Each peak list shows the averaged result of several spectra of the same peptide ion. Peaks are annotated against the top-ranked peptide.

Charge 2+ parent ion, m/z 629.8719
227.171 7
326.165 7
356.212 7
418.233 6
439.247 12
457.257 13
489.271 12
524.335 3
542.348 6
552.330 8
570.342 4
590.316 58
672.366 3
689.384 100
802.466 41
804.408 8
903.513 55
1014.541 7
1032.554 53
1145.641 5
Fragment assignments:
b2	227.171
b3	356.212
y4	418.233
b4-H2O	439.247
b4	457.257
y5	489.271
a5	542.348
b5-H2O	552.330
b5	570.342
y6	590.316
y7	689.384
y8	802.466
y9	903.513
y10-H2O	1014.541
y10	1032.554
y11	1145.641
Assignment: LLETIVTASGVR
Estimated probability: 99%
Competing matches: -
Chemical formula: C55H99N15O18
Matched intensity: 95%
Order not fixed by the main ion series: S9-R12

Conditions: Species: Zea mays. Fragmentation by CID.